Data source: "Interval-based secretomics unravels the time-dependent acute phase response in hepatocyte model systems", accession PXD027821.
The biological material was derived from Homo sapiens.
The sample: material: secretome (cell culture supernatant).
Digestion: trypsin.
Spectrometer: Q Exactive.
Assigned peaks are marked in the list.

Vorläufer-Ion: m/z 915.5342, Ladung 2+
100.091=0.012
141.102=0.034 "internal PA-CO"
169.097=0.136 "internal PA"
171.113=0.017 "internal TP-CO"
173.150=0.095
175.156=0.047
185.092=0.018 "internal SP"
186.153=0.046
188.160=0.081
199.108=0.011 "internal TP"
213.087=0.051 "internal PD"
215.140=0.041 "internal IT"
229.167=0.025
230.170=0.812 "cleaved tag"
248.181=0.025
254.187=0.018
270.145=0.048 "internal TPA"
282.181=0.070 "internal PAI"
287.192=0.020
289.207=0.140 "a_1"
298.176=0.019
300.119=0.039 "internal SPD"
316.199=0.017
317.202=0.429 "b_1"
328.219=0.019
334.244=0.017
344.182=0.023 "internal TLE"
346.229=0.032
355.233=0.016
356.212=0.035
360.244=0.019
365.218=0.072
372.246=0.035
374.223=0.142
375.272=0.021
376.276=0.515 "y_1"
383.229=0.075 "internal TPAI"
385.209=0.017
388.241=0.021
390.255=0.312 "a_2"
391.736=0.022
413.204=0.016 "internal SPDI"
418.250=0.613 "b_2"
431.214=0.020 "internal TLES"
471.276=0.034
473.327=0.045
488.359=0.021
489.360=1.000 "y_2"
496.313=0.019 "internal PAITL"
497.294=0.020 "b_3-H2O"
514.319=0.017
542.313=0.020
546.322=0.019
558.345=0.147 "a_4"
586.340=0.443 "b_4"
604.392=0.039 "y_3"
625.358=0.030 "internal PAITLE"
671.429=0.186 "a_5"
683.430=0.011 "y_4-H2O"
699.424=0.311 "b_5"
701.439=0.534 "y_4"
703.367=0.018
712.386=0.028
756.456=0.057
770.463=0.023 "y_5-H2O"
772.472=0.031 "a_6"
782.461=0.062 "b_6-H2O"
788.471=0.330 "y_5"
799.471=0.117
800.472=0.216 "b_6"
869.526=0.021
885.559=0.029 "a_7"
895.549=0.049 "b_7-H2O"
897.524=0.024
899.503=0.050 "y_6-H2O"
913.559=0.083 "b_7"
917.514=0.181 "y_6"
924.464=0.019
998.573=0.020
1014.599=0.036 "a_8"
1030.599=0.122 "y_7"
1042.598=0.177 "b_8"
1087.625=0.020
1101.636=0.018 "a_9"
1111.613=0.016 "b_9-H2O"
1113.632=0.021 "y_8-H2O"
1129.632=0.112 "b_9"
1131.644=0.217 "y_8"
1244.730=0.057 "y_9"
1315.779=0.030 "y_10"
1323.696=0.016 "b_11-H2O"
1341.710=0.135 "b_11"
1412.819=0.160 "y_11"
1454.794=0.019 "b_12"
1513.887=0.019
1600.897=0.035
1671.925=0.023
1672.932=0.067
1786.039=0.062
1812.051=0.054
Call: (+229.16)-STPAITLESPDIK(+229.16), 99%
Chemical formula: C76[13C]8H142N16[15N]2O26
Calculated monoisotopic mass: 1829.0552 Da
Error: -0.7 ppm
Bond coverage: 12 of 12
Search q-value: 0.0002
Protein's organism: Homo sapiens
Precursor neutral mass: 1829.054 Da
Order not fixed by the main ion series: none